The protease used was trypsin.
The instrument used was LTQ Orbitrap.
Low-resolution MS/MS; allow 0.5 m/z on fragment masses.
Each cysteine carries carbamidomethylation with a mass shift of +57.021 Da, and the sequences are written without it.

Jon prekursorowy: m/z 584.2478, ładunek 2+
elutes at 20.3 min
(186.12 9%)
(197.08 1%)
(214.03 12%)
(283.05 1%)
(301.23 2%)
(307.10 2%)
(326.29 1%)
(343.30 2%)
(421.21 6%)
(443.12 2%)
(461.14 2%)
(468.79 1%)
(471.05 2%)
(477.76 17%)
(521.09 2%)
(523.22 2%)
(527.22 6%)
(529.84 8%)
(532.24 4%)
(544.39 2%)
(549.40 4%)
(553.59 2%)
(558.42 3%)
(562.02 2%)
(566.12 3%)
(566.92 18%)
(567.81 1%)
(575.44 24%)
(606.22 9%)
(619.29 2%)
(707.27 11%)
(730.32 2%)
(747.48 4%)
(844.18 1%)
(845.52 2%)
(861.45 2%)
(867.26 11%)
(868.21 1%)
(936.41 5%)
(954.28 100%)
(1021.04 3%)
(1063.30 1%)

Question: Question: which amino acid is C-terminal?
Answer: K, that is, lysine.

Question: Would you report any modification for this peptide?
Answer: Modifications to report: none.

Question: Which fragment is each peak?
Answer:
307.10 y2
421.21 y3
549.40 y4
606.22 y5
707.27 y6
867.26 y7
954.28 y8
477.76 y8^2
527.22 y9^2
214.03 b2
301.23 b3
562.02 b5
619.29 b6
747.48 b7
861.45 b8
532.24 y4-NH3
936.41 y8-H2O
197.08 b2-NH3
443.12 b4-H2O
186.12 a2
575.44 precursor-H2O^2
868.21 y7 13C

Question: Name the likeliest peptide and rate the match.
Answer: NVSCTGQNCK
Assignment confidence: 0.99